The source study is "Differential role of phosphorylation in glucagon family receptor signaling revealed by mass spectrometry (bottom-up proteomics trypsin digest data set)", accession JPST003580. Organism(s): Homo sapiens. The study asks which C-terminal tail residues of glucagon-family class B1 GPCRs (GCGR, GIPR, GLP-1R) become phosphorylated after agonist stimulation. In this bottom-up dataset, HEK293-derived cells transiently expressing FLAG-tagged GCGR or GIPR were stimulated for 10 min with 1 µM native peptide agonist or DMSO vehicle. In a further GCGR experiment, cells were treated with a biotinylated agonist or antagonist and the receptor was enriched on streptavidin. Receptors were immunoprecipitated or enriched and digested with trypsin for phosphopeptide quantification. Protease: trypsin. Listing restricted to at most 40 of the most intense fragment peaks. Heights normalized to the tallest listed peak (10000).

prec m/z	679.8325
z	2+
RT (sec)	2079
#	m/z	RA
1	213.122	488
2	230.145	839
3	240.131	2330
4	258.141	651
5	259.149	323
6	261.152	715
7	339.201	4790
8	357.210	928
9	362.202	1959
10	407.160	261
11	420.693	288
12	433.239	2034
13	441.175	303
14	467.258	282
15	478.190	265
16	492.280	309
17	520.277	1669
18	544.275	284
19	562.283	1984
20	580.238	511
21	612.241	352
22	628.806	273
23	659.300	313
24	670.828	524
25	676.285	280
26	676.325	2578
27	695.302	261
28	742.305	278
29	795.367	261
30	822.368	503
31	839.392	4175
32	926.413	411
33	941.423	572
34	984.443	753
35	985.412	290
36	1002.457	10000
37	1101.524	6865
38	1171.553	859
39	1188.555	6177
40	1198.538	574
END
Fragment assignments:
ion	m/z
y3 +GGK	261.152
y4 +T	362.202
y5 +A	433.239
y6 +E	562.283
y7 +N	676.325
y8 +Y	839.392
y9 +Y	1002.457
y10 +V	1101.524
y11 +S	1188.555
b2 +(cam)-IS	258.141
b3 +V	357.210
b4 +Y	520.277
b7 +YNE	926.413
y6-H2O	544.275
y7-NH3	659.300
y8-NH3	822.368
y9-H2O	984.443
y9-NH3	985.412
b2-H2O	240.131
b3-H2O	339.201
a4	492.280
parent-H2O^2+	670.828
int YYN	441.175
int YNEA	478.190
Assignment: (cam)-ISVYYNEATGGK
Confidence in the match: 0.85
Alternative assignments: none
Error: -0.7 ppm
Cleavages seen: 9 of 11
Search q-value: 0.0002
Protein: Tubulin beta chain (TUBB, P07437)
Position in protein: 47-58
Organism: Homo sapiens
Residues the ladder does not order: G10-K12